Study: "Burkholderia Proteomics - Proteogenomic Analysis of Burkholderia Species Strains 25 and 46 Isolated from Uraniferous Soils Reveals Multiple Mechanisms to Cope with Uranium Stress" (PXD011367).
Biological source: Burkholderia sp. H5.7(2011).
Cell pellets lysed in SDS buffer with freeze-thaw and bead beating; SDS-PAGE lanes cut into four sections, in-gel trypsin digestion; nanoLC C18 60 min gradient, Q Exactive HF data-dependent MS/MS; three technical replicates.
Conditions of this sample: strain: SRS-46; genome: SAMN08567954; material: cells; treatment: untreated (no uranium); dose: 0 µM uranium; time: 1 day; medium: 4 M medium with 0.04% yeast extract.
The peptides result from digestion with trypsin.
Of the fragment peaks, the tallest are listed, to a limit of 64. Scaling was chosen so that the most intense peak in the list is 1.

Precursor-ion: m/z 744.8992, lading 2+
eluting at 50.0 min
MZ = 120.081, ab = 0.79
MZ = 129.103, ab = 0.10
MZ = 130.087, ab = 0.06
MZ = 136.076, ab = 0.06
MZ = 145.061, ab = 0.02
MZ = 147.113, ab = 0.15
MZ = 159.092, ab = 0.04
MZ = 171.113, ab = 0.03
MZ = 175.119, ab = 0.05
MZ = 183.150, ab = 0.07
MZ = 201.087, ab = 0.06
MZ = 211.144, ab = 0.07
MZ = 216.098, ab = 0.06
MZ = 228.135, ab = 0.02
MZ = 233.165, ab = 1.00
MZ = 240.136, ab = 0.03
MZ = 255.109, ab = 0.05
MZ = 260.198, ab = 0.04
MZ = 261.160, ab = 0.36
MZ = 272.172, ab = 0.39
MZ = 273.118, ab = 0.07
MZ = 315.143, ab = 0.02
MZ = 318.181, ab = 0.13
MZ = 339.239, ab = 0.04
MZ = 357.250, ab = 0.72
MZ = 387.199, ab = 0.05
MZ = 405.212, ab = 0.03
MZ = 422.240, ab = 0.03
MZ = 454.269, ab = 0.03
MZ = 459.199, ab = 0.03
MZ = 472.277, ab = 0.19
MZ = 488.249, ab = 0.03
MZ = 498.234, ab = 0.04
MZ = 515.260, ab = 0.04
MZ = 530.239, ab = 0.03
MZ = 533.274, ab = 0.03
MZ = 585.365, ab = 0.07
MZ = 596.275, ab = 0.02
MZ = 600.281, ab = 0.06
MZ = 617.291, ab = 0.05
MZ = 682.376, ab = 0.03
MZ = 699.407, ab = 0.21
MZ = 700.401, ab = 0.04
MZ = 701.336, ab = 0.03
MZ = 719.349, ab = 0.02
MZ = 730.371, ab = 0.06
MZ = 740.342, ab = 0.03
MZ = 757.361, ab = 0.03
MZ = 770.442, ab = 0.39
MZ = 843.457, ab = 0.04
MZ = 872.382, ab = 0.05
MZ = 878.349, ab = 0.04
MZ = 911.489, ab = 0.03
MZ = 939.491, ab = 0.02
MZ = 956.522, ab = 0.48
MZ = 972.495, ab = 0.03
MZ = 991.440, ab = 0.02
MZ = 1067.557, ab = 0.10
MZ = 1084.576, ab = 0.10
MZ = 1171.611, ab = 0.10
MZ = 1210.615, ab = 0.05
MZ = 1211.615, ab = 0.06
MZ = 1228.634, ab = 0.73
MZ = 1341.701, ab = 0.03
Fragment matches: 147.113 = y(1), 260.198 = y(2), 357.250 = y(3), 472.277 = y(4), 585.365 = y(5), 699.407 = y(6), 770.442 = y(7), 956.522 = y(8), 1084.576 = y(9), 1171.611 = y(10), 1228.634 = y(11), 261.160 = b(2), 318.181 = b(3), 405.212 = b(4), 533.274 = b(5), 719.349 = b(6), 129.103 = y(1)-H2O, 130.087 = y(1)-NH3, 339.239 = y(3)-H2O, 454.269 = y(4)-H2O, 682.376 = y(6)-NH3, 939.491 = y(8)-NH3, 1067.557 = y(9)-NH3, 1210.615 = y(11)-H2O, 1211.615 = y(11)-NH3, 387.199 = b(4)-H2O, 515.260 = b(5)-H2O, 701.336 = b(6)-H2O, 233.165 = a(2), 145.061 = internal GS, 171.113 = internal LG, 183.150 = internal PL-CO, 211.144 = internal PL, 216.098 = internal SQ, 228.135 = internal NL, 255.109 = internal GSQ-H2O, 273.118 = internal GSQ, 315.143 = internal QW, 459.199 = internal GSQW, 120.081 = immonium F, 159.092 = immonium W
Top candidate: FLGSQWANLDPLK (0.99)
Precursor error: +4.4 ppm
Explained intensity: 84%
Order taken from the database: F1-L2